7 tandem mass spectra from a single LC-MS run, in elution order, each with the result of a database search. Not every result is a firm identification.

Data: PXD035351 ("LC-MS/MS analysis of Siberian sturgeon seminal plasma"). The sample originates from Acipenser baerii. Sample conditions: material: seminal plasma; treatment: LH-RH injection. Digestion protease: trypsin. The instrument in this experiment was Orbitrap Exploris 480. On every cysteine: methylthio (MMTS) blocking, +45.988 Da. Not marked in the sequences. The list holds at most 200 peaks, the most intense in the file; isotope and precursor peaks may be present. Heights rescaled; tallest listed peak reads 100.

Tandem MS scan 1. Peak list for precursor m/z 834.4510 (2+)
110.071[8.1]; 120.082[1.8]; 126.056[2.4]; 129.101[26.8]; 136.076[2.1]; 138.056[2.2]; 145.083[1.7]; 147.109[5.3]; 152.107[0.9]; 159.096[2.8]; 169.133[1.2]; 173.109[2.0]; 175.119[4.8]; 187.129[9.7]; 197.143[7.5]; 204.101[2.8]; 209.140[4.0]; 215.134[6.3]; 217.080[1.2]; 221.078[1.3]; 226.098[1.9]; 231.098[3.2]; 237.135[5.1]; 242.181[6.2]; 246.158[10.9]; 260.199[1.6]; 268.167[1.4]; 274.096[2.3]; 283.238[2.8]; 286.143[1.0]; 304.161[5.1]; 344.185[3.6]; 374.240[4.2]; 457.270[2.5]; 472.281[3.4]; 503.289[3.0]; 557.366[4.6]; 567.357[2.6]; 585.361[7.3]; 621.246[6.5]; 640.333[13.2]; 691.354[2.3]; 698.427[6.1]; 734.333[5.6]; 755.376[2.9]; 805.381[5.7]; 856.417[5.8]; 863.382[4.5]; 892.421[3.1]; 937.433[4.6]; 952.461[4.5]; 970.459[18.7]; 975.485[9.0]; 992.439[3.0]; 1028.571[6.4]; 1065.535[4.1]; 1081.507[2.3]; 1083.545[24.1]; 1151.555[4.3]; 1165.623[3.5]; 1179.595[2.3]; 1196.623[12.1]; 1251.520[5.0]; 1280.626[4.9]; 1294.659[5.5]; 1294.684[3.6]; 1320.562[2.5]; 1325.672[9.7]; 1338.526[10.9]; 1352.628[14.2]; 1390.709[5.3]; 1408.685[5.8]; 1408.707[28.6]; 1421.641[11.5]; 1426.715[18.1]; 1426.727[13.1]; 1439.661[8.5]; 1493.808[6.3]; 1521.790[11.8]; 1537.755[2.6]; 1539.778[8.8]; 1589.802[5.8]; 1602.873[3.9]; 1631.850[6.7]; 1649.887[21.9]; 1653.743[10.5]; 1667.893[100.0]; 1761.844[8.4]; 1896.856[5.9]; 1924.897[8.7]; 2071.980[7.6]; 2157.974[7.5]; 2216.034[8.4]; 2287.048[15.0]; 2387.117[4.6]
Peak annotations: nothing assigned
Assignment: none found

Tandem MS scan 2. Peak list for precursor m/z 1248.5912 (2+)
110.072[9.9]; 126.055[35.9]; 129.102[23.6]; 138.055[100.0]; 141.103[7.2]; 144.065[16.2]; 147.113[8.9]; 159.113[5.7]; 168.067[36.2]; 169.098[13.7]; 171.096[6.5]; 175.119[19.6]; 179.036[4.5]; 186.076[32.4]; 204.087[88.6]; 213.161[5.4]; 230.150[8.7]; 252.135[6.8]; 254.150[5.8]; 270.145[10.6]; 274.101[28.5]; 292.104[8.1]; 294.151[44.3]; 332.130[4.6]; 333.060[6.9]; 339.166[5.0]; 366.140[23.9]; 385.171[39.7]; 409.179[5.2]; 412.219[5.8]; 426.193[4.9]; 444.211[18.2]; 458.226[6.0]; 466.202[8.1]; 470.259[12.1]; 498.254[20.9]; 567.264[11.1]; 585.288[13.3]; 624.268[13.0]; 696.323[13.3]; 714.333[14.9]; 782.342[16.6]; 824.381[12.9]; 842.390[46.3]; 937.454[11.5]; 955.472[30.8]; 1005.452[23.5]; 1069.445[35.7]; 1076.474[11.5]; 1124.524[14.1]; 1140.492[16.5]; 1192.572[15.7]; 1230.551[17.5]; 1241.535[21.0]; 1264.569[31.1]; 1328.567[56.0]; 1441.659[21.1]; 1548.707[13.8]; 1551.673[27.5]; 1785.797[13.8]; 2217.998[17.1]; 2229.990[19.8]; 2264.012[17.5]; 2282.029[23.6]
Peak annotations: 147.113: y1; 294.151: y2; 409.179: y3; 466.202: y4; 624.268: y6; 782.342: y8; 1069.445: y11; 1140.492: y12; 1241.535: y13; 1328.567: y14; 1441.659: y15; 1785.797: y18; 213.161: b2; 129.102: y1-H2O; 230.150: y2-CH4SO; 1005.452: y11-CH4SO; 1264.569: y14-CH4SO; 252.135: int. PAT-H2O; 270.145: int. PAT; 458.226: int. LSEQ; 585.288: int. PATDLS
Assignment: VIPATDLSEQISTAGTEASGTGN[Deamidated]M[Oxidation]K as its M+1 isotope - 0.90
From protein: Alpha-1,4 glucan phosphorylase (PYGL, A0AAD8CXU4)
Residues whose order the peaks leave open: V1-I2, P3-L7, S8-Q10, G15-E17, A18-S19, G20-T21

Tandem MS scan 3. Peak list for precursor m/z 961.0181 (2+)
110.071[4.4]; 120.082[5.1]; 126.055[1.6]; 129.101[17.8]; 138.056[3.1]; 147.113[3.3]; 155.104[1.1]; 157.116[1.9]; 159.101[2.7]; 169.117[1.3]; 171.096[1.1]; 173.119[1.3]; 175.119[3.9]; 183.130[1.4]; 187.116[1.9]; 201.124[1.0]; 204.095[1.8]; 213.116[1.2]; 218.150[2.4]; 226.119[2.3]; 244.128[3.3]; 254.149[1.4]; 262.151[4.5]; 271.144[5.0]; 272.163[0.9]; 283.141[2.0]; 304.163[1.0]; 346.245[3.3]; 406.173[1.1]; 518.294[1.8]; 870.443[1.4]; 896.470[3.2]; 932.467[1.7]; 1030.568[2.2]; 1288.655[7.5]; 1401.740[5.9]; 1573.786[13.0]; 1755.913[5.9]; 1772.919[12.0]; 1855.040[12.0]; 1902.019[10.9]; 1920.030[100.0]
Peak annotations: 147.113: y1; 218.150: y2; 346.245: y3; 518.294: y5; 406.173: b3; 1030.568: b8; 1288.655: b10; 1401.740: b11; 1573.786: b13; 1772.919: b15; 129.101: y1-H2O; 201.124: y2-NH3
Assignment: YNQLLRIEEELGDKAK as its M+2 isotope - 0.90
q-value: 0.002
Residues whose order the peaks leave open: Y1-Q3, L4-E8, G12-D13

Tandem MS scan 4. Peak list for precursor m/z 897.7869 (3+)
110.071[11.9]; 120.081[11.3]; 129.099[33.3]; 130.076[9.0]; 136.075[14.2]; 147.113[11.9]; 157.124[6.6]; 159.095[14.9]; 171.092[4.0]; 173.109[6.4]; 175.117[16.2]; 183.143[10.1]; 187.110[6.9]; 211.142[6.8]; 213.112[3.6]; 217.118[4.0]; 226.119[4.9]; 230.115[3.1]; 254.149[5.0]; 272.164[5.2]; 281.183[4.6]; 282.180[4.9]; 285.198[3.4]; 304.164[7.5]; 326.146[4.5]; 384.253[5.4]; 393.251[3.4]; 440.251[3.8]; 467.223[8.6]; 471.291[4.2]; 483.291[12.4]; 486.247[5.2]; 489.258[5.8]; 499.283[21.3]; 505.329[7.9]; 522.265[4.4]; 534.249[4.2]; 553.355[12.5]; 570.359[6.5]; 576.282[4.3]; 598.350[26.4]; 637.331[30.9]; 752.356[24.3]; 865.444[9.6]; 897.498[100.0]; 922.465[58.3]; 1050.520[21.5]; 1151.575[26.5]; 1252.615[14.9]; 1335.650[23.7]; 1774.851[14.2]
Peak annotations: nothing assigned
Assignment: no confident match

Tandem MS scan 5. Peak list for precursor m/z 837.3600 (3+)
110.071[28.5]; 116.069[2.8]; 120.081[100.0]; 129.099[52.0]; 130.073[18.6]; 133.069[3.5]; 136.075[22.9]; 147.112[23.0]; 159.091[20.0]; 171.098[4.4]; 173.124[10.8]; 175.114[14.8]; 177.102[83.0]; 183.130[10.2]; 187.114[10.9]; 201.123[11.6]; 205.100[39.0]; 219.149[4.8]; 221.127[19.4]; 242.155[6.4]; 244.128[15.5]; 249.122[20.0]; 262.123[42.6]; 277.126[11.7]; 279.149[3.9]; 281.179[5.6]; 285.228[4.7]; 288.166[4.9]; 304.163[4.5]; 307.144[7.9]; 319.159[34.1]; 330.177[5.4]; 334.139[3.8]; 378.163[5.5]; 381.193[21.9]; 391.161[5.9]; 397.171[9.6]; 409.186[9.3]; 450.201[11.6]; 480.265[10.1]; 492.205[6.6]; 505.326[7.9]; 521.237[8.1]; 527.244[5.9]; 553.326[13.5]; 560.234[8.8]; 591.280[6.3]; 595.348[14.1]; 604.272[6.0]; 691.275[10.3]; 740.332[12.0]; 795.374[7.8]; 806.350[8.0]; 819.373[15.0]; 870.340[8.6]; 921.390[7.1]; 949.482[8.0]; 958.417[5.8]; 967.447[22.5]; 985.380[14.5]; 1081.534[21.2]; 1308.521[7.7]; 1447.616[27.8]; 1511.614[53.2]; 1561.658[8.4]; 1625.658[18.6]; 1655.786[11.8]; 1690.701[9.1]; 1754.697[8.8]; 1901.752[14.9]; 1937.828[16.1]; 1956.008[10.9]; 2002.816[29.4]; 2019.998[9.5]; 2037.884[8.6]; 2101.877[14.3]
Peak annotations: 147.112: y1; 319.159: y3; 450.201: y4; 521.237: y5; 870.340: y8; 985.380: y9; 1511.614: y14; 1625.658: y15; 1754.697: y16; 1901.752: y17; 2002.816: y18; 2101.877: y19; 205.100: b2; 409.186: b4; 806.350: y8-CH4SO; 1447.616: y14-CH4SO; 1561.658: y15-CH4SO; 1690.701: y16-CH4SO; 2037.884: y19-CH4SO; 921.390: b17-NH3(2+); 177.102: a2; 381.193: a4; 201.123: int. VT; 221.127: int. TF-CO; 244.128: int. KD; 249.122: int. TF; 304.163: int. GFV; 378.163: int. TFE; 391.161: int. FEN; 492.205: int. TFEN; 527.244: int. PDDAK; 120.081: imm(F)
Assignment: GFGFVTFENPDDAKDAM[Oxidation]MAMN[Deamidated]GK - 0.50 or GFGFVTFENPDDAKDAMM[Oxidation]AMN[Deamidated]GK - 0.45
From protein: Cold-inducible RNA-binding protein B-like isoform X1 (cirbp-b, A0AAD8FXR1)

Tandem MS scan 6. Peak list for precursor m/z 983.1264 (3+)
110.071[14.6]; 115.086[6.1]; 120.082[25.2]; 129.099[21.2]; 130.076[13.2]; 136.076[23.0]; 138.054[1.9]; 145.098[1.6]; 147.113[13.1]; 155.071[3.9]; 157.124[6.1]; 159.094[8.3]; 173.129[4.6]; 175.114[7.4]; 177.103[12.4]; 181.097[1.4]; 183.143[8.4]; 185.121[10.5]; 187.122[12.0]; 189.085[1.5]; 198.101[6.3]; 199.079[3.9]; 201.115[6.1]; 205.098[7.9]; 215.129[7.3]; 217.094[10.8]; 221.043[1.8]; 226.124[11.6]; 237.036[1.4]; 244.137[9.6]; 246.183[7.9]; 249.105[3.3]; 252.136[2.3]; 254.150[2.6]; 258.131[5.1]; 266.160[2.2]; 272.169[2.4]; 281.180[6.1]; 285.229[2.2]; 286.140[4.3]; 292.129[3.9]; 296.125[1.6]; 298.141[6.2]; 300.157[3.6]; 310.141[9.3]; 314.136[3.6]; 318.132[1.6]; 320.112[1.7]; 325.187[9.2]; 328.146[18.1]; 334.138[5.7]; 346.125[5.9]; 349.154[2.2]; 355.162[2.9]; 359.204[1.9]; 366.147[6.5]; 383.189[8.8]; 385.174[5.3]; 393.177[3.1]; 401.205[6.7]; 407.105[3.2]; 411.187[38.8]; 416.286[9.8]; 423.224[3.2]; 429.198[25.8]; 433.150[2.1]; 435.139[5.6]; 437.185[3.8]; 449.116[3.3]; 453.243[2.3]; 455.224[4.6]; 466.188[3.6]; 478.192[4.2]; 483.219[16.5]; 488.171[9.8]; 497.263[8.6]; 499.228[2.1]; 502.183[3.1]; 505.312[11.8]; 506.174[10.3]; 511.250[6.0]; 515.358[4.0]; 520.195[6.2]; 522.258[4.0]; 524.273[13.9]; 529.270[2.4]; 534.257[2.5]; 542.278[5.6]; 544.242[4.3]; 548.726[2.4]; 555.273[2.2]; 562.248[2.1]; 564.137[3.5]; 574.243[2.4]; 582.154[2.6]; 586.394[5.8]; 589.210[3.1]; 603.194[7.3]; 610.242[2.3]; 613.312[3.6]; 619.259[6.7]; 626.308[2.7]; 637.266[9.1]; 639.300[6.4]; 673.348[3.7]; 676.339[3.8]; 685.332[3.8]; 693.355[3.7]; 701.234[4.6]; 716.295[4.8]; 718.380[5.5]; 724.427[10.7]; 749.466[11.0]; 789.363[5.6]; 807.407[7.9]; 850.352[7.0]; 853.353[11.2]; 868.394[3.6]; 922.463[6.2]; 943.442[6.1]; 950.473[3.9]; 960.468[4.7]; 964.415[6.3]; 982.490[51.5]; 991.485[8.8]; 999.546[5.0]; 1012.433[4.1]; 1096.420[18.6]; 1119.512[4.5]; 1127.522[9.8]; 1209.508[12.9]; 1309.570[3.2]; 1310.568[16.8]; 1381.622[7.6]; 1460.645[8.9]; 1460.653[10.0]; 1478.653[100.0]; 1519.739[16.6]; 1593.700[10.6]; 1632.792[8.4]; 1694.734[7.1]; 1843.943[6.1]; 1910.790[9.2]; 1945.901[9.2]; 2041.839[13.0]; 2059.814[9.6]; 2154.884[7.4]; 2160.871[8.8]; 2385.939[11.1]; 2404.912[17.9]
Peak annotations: 147.113: y1; 246.183: y2; 173.129: y3(2+); 416.286: y4; 515.358: y5; 586.394: y6; 749.466: y7; 999.546: y9; 1381.622: y12-NH3; 136.076: imm(Y)
Assignment: VMVESYKAAPLNPCYSCSYYAVAVVK - 0.90
Precursor error: +2.6 ppm
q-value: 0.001
From protein: Transferrin-like domain-containing protein (EOD39_6957, A0A444U8B4)
Residues whose order the peaks leave open: V1-C17, S18-Y19

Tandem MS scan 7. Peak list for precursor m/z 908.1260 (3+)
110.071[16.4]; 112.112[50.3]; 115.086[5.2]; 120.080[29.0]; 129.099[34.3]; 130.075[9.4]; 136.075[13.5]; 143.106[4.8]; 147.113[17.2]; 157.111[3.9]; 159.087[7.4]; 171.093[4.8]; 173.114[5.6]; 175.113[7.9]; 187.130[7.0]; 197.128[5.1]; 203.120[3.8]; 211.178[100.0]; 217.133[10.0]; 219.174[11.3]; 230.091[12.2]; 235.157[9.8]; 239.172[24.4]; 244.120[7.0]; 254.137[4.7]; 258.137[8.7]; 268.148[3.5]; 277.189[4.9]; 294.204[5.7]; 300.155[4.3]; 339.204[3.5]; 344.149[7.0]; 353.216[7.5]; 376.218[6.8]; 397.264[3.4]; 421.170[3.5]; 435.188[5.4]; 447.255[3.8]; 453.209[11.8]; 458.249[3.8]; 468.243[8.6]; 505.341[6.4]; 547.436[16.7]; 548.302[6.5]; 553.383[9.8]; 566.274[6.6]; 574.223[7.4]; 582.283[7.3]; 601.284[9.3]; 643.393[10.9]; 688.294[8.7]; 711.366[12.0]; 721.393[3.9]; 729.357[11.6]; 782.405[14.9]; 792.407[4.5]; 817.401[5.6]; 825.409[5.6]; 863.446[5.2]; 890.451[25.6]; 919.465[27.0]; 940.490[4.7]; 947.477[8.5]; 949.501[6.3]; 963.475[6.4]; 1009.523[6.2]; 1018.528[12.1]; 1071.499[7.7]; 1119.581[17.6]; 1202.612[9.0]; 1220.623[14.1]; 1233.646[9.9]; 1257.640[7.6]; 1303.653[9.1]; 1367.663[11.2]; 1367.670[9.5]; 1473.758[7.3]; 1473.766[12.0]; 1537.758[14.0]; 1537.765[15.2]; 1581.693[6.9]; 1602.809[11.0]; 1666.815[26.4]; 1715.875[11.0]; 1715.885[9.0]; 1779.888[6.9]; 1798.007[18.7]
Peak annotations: 147.113: y1; 376.218: y3; 447.255: y4; 548.302: y5; 711.366: y6; 782.405: y7; 919.465: y8; 1018.528: y9; 1119.581: y10; 1220.623: y11; 1367.663: y12; 1537.765: y14; 1666.815: y15; 1779.888: y16; 890.451: y16(2+); 239.172: b2; 353.216: b3; 468.243: b4; 582.283: b5; 729.357: b6; 1202.612: y11-H2O; 1473.766: y14-CH4SO; 1602.809: y15-CH4SO; 1715.885: y16-CH4SO; 211.178: a2; 300.155: int. IEG; 110.071: imm(H); 120.080: imm(F); 136.075: imm(Y)
Assignment: [Delta:H(2)C(2)]-VINDNFTIIEGLM[Oxidation]TTVHAYTATQK - 0.90
Precursor error: -4.5 ppm
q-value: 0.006
From protein: Glyceraldehyde-3-phosphate dehydrogenase (GAPDH, A0AAD8FZS8)
Residues whose order the peaks leave open: V1-I2, T7-I8, G11-L12, T22-Q23